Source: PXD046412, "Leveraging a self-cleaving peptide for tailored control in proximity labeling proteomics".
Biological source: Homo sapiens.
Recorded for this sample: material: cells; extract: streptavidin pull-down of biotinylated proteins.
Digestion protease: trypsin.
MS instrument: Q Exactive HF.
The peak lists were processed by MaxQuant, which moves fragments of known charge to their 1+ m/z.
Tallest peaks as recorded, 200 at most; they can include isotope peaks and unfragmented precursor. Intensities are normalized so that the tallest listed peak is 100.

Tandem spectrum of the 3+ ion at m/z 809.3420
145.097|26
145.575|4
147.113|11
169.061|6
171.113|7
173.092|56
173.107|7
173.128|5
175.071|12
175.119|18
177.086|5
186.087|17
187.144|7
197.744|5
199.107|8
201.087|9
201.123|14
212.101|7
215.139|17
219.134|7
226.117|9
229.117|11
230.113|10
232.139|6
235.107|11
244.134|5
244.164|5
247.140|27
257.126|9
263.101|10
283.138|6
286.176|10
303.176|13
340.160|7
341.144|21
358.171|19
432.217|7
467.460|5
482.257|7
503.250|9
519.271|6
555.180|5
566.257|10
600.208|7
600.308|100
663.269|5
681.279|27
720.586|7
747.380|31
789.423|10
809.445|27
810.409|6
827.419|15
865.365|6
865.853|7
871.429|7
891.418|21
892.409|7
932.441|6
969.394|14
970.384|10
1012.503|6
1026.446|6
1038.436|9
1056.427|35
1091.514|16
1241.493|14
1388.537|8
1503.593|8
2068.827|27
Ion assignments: 175.119 (y1 +R) | 232.139 (y2 +G) | 303.176 (y3 +A) | 432.217 (y4 +E) | 503.250 (y5 +A) | 600.308 (y6 +P) | 747.380 (y7 +F) | 969.394 (y8 +C[Cysteinyl]) | 1056.427 (y9 +S) | 1241.493 (y11 +GQ) | 1503.593 (y13 +DF) | 2068.827 (y20) | 173.092 (b2 +TA) | 230.113 (b3 +G) | 358.171 (b4 +Q) | 1038.436 (b12) | 212.101 (b3-H2O) | 340.160 (b4-H2O) | 341.144 (b4-NH3) | 566.257 (b6-H2O) | 681.279 (b8-NH3) | 145.097 (a2) | 186.087 (int. GQ) | 201.087 (int. AE) | 226.117 (int. QP) | 235.107 (int. DF-CO) | 257.126 (int. AGQ) | 263.101 (int. DF) | 283.138 (int. GQP)
Peptide: TAGQPEGGPGADFGQSC[Cysteinyl]FPAEAGR
ID confidence: 90%
Modifications: cysteinylation on C17
Molecular formula: C100H148N30O37S2
Precursor error: -0.9 ppm
Intensity explained: 59%
Cleavages seen: 15 of 23
Protein: Ubiquitin carboxyl-terminal hydrolase 10 (USP10, Q14694)
Organism: Homo sapiens
Precursor neutral mass: 2425.004 Da
Residues whose order the peaks leave open: T1-A2, P5-A11, G14-Q15